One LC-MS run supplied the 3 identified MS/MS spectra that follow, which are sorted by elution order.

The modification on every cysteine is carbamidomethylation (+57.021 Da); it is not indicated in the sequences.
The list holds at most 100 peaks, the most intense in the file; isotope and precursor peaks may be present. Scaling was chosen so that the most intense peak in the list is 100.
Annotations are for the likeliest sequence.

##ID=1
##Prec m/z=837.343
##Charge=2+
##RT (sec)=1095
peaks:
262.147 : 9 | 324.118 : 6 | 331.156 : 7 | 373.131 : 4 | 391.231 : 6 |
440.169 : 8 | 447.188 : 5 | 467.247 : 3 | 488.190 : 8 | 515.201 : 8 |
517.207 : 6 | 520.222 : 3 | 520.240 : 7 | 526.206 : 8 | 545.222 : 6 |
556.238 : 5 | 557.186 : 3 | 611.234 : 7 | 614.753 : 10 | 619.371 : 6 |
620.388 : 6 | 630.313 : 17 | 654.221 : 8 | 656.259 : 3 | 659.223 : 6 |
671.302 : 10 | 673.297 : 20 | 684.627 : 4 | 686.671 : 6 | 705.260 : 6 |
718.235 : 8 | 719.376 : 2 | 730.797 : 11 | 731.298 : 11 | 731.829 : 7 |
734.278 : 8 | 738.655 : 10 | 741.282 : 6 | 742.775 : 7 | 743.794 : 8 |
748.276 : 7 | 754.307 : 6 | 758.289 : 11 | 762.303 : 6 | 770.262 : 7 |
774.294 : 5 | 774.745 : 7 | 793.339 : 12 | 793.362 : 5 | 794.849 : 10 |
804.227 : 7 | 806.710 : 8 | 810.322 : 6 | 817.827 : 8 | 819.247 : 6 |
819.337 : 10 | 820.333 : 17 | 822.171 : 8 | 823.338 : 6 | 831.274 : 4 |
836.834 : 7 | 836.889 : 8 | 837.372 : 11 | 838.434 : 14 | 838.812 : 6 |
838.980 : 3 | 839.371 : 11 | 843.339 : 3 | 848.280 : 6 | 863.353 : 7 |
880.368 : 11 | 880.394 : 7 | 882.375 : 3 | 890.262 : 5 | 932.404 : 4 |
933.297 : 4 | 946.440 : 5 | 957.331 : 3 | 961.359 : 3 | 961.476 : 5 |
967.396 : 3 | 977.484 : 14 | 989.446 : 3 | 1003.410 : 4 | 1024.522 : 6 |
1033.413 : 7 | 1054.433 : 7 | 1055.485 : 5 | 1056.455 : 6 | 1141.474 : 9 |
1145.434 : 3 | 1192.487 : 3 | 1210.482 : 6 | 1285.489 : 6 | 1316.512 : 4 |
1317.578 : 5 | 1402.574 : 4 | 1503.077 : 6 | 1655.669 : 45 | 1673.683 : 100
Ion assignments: y2 = 262.147; y4 = 520.240; y6 = 793.339; y7 = 880.368; y8 = 967.396; y9 = 1054.433; y10 = 1141.474; y11^2 = 614.753; y13 = 1402.574; y7-17 = 863.353; y11-18 = 1210.482; b6-18 = 515.201
Suggested sequence: VDGSSSSSSSSWEESR
Match probability: 90%
Bonds covered: 9 of 15
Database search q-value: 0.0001
Residues whose order the peaks leave open: V1-G3, S11-W12, S15-R16

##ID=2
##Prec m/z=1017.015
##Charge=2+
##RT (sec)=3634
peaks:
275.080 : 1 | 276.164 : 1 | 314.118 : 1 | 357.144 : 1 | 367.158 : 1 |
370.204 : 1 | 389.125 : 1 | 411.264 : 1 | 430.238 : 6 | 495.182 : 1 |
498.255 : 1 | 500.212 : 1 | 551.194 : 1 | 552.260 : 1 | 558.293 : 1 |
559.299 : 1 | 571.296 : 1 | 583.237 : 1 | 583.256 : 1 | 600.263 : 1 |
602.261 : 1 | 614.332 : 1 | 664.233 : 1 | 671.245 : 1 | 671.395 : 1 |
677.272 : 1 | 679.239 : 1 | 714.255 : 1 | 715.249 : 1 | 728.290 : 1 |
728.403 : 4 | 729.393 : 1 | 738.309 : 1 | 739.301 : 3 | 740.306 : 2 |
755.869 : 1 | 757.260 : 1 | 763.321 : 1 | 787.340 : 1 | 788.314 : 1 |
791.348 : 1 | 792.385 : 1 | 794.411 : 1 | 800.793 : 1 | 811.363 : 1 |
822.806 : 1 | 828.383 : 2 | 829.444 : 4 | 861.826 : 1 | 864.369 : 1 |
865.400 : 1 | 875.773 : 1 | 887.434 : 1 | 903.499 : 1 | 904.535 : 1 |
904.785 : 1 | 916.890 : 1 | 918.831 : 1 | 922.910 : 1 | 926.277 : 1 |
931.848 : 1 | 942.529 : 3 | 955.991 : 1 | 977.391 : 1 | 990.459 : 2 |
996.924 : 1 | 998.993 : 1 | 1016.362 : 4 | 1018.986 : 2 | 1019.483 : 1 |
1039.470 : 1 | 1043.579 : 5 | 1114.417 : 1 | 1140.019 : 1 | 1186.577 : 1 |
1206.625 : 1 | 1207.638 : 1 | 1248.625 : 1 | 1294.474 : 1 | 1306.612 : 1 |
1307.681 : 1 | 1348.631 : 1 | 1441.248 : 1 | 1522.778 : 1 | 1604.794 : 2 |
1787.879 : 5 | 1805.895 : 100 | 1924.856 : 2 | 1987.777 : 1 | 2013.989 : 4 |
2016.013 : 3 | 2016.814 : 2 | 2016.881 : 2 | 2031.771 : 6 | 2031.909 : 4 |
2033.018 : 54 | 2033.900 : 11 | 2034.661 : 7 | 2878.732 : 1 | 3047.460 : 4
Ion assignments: y2 = 276.164; y4 = 430.238; y5 = 558.293; y7 = 728.403; y8 = 829.444; y9 = 942.529; y10 = 1043.579; y11 = 1206.625; y12 = 1307.681; y14 = 1522.778; y17 = 1805.895; b9 = 990.459; y17-18 = 1787.879; b11-18 = 1186.577; parent = 2033.018; int(PGETNT) = 600.263; y11+i = 1207.638
Suggested sequence: NIPGETNTYTLTGLQPGTR
Match probability: 90%
Bonds covered: 11 of 18
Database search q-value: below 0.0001
Residues whose order the peaks leave open: N1-I2, P3-E5, T6-N7, G13-L14, P16-G17, T18-R19

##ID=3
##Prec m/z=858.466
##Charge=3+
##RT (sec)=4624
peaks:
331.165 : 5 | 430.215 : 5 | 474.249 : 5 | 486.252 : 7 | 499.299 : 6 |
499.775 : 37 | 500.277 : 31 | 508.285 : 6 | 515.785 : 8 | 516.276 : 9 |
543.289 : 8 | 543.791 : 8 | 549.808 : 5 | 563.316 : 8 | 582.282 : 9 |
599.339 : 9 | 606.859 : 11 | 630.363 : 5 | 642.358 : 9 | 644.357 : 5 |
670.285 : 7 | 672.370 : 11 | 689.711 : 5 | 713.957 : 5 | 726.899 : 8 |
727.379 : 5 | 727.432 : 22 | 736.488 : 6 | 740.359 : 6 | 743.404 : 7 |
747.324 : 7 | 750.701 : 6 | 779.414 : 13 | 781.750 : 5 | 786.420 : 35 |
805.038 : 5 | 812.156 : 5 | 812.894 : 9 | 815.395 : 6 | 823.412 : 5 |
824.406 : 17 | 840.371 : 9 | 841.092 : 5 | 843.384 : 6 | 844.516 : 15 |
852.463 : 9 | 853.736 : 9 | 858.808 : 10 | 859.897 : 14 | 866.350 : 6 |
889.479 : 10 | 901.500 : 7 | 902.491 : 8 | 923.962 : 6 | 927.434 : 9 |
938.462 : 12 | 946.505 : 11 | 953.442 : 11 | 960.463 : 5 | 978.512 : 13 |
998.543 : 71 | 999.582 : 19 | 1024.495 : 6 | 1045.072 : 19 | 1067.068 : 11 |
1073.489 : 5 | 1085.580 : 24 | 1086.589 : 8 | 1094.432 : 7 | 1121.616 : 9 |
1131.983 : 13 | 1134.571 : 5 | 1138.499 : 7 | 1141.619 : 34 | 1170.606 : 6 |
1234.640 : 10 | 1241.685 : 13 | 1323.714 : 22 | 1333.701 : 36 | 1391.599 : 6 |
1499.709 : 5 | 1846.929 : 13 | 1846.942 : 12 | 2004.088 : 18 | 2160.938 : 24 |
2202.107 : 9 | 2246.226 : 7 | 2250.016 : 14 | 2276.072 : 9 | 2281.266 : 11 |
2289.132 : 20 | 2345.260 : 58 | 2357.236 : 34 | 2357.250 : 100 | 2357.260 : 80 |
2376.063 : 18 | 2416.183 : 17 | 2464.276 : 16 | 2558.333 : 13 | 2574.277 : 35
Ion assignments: y8 = 901.500; y9 = 998.543; y9^2 = 499.775; y10 = 1085.580; y10^2 = 543.289; y12 = 1333.701; y17 = 1846.942; y17^2 = 923.962; y22 = 2345.260; b5 = 486.252; b6 = 599.339; b7 = 727.432; b11 = 1141.619; y7-18 = 786.420; y22-64 = 2281.266; b13-18 = 1323.714; b15-18^2 = 779.414; parent-18^3 = 852.463; y9^2+i = 500.277; y10^2+i = 543.791; y10+i = 1086.589
Suggested sequence: VETGVLKPGM[Oxidation]IVTFSPPNLTTEVK
Match probability: 90%
Bonds covered: 9 of 23
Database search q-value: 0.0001
Residues whose order the peaks leave open: V1-E2, T3-V5, P8-I11, T13-F14, P17-K24

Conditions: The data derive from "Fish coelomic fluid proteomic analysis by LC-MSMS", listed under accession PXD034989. The study characterises the proteome of rainbow trout coelomic fluid and looks for proteins that explain why salmonid eggs stay viable after ovulation. Coelomic fluid from three salmonid species was compared with ovarian fluid from non-salmonid fishes. Rainbow trout coelomic fluid was also fractionated by gel filtration and anion exchange, and the fractions that preserved egg viability were analysed. Enzymatic digestion was performed using trypsin. Instrument for these spectra: timsTOF Pro.